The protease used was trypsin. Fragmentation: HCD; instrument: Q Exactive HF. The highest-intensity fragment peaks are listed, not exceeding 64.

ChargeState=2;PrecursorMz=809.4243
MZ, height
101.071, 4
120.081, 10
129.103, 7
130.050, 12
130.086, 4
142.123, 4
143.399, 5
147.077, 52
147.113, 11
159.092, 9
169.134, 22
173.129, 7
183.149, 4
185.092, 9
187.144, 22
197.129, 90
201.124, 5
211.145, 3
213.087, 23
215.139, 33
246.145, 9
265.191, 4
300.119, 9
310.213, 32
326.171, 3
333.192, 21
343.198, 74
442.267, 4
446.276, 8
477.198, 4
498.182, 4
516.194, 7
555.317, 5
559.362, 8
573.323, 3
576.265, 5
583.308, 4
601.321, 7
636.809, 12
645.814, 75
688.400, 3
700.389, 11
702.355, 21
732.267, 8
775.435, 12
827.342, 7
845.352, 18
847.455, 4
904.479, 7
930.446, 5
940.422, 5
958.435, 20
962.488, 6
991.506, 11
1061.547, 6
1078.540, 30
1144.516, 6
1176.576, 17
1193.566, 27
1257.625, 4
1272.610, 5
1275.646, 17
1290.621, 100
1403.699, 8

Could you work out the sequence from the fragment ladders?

Charge 2+ and m/z 809.4243 put the neutral mass of the precursor at 1616.834 Da.

y ions in order from the C-terminus, measured from water plus a proton (19.018):
y1 147.077: +128.059 = Q
y2 246.145: +99.068 = V
y3 343.198: +97.053 = P
y4 442.267: +99.069 = V
Last y -> MH+ (whole peptide): 1175.57 = a gap of unknown composition

Starting from a proton (1.007), the b series reads from the N-terminus:
b 601.321: +600.314 = a gap of unknown composition
b 700.389: +99.068 = V
b 847.455: +147.066 = F
b 962.488: +115.033 = D
b 1061.547: +99.059 = V
b 1176.576: +115.029 = D
b 1275.646: +99.070 = V
Last b ion to MH+ minus water: 324.18 = a gap of unknown composition

The steps fix [600.314 Da]VFDVDVPVQ, where a mass stands for residues that they leave open.

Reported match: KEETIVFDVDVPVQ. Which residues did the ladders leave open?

600.314 Da is KEETI, whose residues add up to 600.312.
Calculated mass 1616.830 Da; observed 1616.834 Da.

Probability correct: 99%
Labelled peaks:
Q immonium	101.071
F immonium	120.081
y1-NH3	130.050
y1	147.077
y2	246.145
y3-NH3	326.171
y3	343.198
y4	442.267
int FDVD	477.198
a5	573.323
b5-H2O	583.308
b5	601.321
b6	700.389
b7	847.455
b8	962.488
b9	1061.547
b10	1176.576
b11	1275.646